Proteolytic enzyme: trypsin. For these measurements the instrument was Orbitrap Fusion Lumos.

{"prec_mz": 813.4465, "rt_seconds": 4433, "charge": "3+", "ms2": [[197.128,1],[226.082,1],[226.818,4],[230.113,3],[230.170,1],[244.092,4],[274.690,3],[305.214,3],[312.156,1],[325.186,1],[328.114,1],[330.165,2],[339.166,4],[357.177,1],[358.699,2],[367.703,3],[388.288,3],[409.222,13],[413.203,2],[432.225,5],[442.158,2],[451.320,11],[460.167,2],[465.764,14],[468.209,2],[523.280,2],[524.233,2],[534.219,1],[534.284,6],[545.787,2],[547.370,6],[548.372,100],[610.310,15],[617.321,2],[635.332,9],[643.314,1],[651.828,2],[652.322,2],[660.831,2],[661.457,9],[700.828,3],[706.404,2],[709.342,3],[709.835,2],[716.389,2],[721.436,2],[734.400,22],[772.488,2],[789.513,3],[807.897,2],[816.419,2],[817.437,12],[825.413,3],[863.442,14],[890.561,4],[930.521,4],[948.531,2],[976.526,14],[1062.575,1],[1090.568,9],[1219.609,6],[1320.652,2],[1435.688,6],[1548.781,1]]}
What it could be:
* [TMTpro]-GGDTVT[Formyl]LNETDLTQIPK[TMTpro]	0.90
Calculated mass: 2437.3197 Da | Share of listed intensity explained: 68% | Bonds covered: 14 of 16
Peak labels:
| m/z | ion |
|---|---|
| 451.32 | y1 |
| 548.37 | y2 |
| 274.69 | y2(2+) |
| 661.46 | y3 |
| 789.51 | y4 |
| 890.56 | y5 |
| 534.28 | b3 |
| 635.33 | b4 |
| 734.40 | b5 |
| 863.44 | b6 |
| 976.53 | b7 |
| 1090.57 | b8 |
| 1219.61 | b9 |
| 1320.65 | b10 |
| 1435.69 | b11 |
| 1548.78 | b12 |
| 772.49 | y4-NH3 |
| 617.32 | b4-H2O |
| 716.39 | b5-H2O |
| 706.40 | a5 |
| 948.53 | a7 |
| 1062.58 | a8 |
| 226.08 | int. NE-H2O |
| 230.11 | int. TQ |
| 244.09 | int. NE |
| 312.16 | int. TVT[Formyl]-H2O |
| 330.17 | int. TVT[Formyl] |
| 339.17 | int. T[Formyl]LN-H2O |
| 357.18 | int. T[Formyl]LN |
| 460.17 | int. NETD |
| 305.21 | whole tag |